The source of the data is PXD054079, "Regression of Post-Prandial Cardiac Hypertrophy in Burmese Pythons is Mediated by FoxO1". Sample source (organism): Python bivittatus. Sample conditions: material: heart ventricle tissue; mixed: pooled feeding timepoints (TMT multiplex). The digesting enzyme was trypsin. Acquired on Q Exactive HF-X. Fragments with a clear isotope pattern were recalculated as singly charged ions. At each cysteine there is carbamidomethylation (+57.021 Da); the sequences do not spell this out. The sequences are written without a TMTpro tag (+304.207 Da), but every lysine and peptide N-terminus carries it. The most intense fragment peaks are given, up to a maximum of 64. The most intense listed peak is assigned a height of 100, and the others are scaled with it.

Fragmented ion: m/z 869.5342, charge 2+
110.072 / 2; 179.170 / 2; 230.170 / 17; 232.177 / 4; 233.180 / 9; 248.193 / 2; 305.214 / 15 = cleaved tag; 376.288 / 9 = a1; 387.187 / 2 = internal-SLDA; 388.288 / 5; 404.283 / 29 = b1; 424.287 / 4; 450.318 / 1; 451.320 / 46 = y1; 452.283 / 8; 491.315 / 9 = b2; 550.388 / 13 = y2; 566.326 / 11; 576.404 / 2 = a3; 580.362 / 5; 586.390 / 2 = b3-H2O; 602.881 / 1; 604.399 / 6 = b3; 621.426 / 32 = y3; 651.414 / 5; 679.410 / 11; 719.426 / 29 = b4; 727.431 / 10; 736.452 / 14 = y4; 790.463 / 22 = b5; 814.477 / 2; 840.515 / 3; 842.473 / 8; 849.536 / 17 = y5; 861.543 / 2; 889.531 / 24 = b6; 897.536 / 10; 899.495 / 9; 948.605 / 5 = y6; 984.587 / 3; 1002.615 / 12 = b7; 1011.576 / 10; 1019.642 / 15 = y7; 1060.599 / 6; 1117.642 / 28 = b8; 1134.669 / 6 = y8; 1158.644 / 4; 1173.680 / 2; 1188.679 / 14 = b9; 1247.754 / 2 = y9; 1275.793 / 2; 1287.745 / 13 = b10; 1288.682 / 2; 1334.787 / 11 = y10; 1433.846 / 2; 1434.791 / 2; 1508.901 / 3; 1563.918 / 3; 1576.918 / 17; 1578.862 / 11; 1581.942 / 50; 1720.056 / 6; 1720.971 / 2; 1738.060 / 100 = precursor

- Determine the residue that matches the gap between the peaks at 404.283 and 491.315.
  Subtraction gives 87.032, which matches the residue mass of serine (S) (87.032).

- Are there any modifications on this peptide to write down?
  No.

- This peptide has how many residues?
  A total of 11 residues.

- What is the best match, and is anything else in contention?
  VSLDAVLDAVK
How sure: near certain, 99%

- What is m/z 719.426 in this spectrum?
  Ion: b4. m/z: 719.426. Corresponds to the first 4 residues (VSLD), charge 1+.